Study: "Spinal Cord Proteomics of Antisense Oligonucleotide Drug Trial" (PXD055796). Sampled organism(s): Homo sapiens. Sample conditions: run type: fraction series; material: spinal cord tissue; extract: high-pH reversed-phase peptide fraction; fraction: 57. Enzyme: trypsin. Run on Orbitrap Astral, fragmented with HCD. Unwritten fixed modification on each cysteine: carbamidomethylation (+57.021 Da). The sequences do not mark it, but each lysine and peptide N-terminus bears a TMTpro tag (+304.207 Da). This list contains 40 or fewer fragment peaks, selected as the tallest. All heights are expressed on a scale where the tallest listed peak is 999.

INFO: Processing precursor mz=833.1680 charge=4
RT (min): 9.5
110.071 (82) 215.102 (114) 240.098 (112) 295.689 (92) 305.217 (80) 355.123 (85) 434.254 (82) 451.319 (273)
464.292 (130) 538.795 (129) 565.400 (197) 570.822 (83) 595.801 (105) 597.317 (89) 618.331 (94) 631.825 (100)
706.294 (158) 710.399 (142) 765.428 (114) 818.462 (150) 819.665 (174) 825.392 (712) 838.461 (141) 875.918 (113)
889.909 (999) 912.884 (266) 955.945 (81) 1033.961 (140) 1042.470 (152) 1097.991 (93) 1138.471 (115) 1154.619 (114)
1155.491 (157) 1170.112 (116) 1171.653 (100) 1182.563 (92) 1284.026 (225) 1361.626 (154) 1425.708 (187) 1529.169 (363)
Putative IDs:
1. EYLQTHWEEEECQQDVSLLR(cit)K, probability 85%
Modified residues: citrullination on R20 | Elemental formula: C133[13C]14H227N33[15N]4O48S | Calculated monoisotopic mass: 3328.6531 Da | Precursor error: -3.1 ppm | Matched intensity: 49% | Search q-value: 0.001 | Protein: Enolase-phosphatase E1 (ENOPH1, Q9UHY7) | Protein positions: 41-61 | Measured neutral mass: 3328.643 Da | Order not shown by the fragments: T5-H6, C12-Q13, V16-L19
Fragment matches: 451.319 [y1 +K], 434.254 [b1 +E], 597.317 [b2 +Y], 710.399 [b3 +L], 838.461 [b4 +Q], 538.795 [b6++ +TH], 631.825 [b7++ +W], 825.392 [b10++ +EEE], 889.909 [b11++ +E], 1033.961 [b13++ +CQ], 1097.991 [b14++ +Q], 1155.491 [b15++ +D], 1361.626 [b19++], 215.102 [DV internal], 110.071 [H immonium]